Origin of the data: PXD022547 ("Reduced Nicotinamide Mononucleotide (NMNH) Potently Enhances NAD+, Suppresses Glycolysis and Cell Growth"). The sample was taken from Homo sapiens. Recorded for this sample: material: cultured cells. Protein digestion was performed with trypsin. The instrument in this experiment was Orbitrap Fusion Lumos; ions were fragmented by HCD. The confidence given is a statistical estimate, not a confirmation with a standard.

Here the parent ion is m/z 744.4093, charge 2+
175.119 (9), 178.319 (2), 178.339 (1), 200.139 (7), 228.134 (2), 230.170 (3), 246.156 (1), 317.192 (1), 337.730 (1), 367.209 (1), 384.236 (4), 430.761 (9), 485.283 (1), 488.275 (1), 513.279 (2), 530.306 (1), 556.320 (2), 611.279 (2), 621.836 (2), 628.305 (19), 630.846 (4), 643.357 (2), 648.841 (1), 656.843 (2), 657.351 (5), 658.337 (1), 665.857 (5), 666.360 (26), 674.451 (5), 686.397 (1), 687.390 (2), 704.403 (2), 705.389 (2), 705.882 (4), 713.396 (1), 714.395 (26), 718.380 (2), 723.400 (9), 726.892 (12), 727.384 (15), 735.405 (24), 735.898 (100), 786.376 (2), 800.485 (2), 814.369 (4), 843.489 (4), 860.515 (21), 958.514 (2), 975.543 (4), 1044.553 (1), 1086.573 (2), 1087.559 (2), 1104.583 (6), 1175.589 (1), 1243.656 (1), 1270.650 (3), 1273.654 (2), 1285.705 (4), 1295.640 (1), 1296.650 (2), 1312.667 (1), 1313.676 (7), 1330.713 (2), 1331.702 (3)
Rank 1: NLREDGEK[TMT6plex]AAR
Match probability: 99%
Elemental formula: C58[13C]4H107N20[15N]O21 | Calculated monoisotopic mass: 1486.8055 Da | Precursor mass error: -1.0 ppm | Share of listed intensity explained: 63% | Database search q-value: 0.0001 | Precursor neutral mass: 1486.804 Da
Labelled peaks:
mz,ion
175.119,y1
200.139,a2
228.134,b2
230.170,whole tag
246.156,y2
317.192,y3
367.209,b3-NH3
384.236,b3
430.761,y6²⁺
485.283,a4
488.275,y7²⁺
513.279,b4
611.279,b5-NH3
621.836,b9²⁺
628.305,b5
630.846,y9²⁺
648.841,b10-NH3²⁺
657.351,b10²⁺
674.451,y4
687.390,y10²⁺
735.405,prec-H2O²⁺
735.898,prec-NH3²⁺
786.376,a7
814.369,b7
843.489,y6-NH3
860.515,y6
958.514,y7-NH3
975.543,y7
1086.573,y8-H2O
1087.559,y8-NH3
1104.583,y8
1243.656,y9-NH3